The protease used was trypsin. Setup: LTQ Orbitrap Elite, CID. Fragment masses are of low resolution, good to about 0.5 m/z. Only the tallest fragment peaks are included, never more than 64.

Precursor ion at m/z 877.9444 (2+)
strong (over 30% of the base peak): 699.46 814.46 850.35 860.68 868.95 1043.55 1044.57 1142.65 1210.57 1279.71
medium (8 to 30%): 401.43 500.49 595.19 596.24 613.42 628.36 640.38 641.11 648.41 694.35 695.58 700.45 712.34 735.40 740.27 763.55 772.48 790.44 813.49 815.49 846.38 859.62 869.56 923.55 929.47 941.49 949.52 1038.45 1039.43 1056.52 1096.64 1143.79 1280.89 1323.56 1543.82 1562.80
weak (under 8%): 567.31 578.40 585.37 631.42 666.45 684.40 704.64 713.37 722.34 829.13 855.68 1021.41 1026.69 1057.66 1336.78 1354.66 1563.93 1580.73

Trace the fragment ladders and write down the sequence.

At charge 2+, a precursor m/z of 877.9444 gives a neutral mass of 1753.874 Da.

y-ion ladder, read starting at the C-terminus, from H2O plus a proton (19.018):
y? 401.43: +382.41 = a stretch that the mass alone does not identify
y? 500.49: +99.06 = V
y? 628.36: +127.87 = a gap (could be K/Q, or A + G, in either order)
y? 699.46: +71.10 = A
y? 814.46: +115.00 = D
y? 929.47: +115.01 = D
y? 1043.55: +114.08 = N
y? 1142.65: +99.10 = V
y? 1279.71: +137.06 = H
Going from the last y ion to the whole peptide (MH+): 475.17 = a stretch that the mass alone does not identify

The b series goes from the N-terminus, and its starting value is a proton (1.007):
b? 613.42: +612.41 = a stretch that the mass alone does not identify
b? 712.34: +98.92 = V
b? 941.49: +229.15 = a gap (could be D + N, or K/Q + T, in either order)
b? 1056.52: +115.03 = D
b? 1354.66: +298.14 = a stretch that the mass alone does not identify
b? 1580.73: +226.07 = a gap (could be E + P, or L/I + L/I, in either order)
From the end of the b ladder to the whole peptide (MH+, less water): 156.14 = R

From these steps alone: {475.17}HVNDDA{127.87}V{226.07}R.

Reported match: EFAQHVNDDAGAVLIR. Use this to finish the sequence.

EFAQ weighs 475.207, for the gap of 475.17.
GA weighs 128.059, for the gap of 127.87.
LI weighs 226.168, for the gap of 226.07.
Whole peptide: calculated 1753.875 Da, measured 1753.874.

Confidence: 99%
Labelled peaks: 401.43 = y3; 500.49 = y4; 585.37 = a5; 595.19 = b5-18; 613.42 = b5; 628.36 = y6; 631.42 = y12-18^2; 640.38 = y12^2; 684.40 = a6; 694.35 = b6-18; 699.46 = y7; 700.45 = y7 13C; 704.64 = y13^2; 712.34 = b6; 713.37 = b6 13C; 813.49 = y15^2; 814.46 = y8; 815.49 = y8 13C; 868.95 = precursor-18^2; 929.47 = y9; 941.49 = b8; 1026.69 = y10-17; 1038.45 = b9-18; 1043.55 = y10; 1044.57 = y10 13C; 1056.52 = b9; 1057.66 = b9 13C; 1142.65 = y11; 1143.79 = y11 13C; 1279.71 = y12; 1280.89 = y12 13C; 1354.66 = b13; 1562.80 = b15-18; 1563.93 = b15-18 13C; 1580.73 = b15